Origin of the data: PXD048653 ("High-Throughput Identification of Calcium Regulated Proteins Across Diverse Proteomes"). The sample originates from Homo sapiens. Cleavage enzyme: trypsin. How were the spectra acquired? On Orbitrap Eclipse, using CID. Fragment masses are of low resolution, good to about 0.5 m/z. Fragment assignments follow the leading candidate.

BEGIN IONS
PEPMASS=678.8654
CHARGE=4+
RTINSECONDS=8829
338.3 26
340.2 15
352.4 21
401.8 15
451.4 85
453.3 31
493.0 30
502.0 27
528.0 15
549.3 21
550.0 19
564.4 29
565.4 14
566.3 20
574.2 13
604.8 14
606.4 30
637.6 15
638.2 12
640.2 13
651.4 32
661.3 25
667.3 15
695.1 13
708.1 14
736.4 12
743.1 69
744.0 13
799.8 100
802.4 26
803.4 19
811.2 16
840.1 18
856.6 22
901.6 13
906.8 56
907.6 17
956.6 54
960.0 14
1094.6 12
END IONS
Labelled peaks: 451.4 b5^2 | 528.0 y8^2 | 604.8 y15^3 | 606.4 b2 | 651.4 b14^3 | 743.1 y12^2 | 799.8 y13^2 | 802.4 b4 | 901.6 b5 | 906.8 y15^2
Sequence: [TMTpro]-DWPVVTLIAEDDRHYNIPVR (fairly confident, 90%)
Error: -1.1 ppm
Explained intensity: 43%
Organism: Homo sapiens
Measured neutral mass: 2711.432 Da
Residues the ladder does not order: D1-W2, P3-V4, T6-L7, A9-D12, R13-H14, Y15-R20